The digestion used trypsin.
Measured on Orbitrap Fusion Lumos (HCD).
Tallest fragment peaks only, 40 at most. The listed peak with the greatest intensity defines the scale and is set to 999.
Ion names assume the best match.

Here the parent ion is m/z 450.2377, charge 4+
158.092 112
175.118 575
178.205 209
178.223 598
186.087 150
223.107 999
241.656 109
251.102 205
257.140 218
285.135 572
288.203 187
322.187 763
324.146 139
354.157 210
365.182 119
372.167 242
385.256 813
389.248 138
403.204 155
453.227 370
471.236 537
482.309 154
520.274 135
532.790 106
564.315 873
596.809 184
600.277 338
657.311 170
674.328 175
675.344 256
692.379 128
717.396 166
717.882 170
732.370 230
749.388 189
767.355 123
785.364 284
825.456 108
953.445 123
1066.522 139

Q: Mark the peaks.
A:
mz,ion
175.118,y1 +R
288.203,y2 +L
385.256,y3 +P
482.309,y4 +P
241.656,y4++
596.809,y9++
717.882,y10++ +K(gg)
251.102,b2 +SY
158.092,y1-NH3
223.107,a2

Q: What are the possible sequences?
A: SYLK(gg)EFRDYPPLR
Probability correct: 99%
Probable co-eluting peptide: HFSVEGQLEFR, 3+, precursor 450.23. Ions: b2 285.135, y2 322.187, b3 372.167, b4 471.236, y4 564.315, b5 600.277, y6 749.388